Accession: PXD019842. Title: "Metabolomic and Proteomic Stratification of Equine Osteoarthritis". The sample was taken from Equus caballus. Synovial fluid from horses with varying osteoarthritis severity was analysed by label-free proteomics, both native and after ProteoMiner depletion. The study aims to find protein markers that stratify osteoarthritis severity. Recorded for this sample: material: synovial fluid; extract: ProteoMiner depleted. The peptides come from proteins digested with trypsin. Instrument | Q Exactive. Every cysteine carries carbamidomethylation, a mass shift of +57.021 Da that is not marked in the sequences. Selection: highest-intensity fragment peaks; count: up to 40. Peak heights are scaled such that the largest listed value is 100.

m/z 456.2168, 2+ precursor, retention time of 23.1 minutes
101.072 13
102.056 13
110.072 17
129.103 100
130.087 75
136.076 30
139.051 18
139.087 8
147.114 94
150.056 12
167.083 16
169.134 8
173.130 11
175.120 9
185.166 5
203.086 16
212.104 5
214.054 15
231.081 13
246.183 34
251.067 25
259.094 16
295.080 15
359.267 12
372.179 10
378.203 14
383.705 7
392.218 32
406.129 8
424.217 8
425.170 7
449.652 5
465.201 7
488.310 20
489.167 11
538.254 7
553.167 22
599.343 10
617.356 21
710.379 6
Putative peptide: M[Oxidation]M[Oxidation]EEIVK
Probability correct: 99%
Close rivals: none
Modified residues: oxidation on M1 and oxidation on M2 | Calculated monoisotopic mass: 910.4140 Da | Mass error: +5.5 ppm | Explained intensity: 60% | Bond coverage: 5 of 6 | Protein match: Fibrinogen gamma chain (FGG, F6W2Y1) | Location: 115-121 | Stretches of unproven order: none
Labelled peaks:
mz,ion
102.056,E immonium
129.103,y1-H2O
130.087,y1-NH3
147.114,y1
231.081,b2-CH4SO
246.183,y2
295.080,b2
359.267,y3
372.179,int EEI
406.129,int M[Oxidation]EE
424.217,precursor-CH4SO++
488.310,y4
489.167,b4-CH4SO
553.167,b4
599.343,y5-H2O
617.356,y5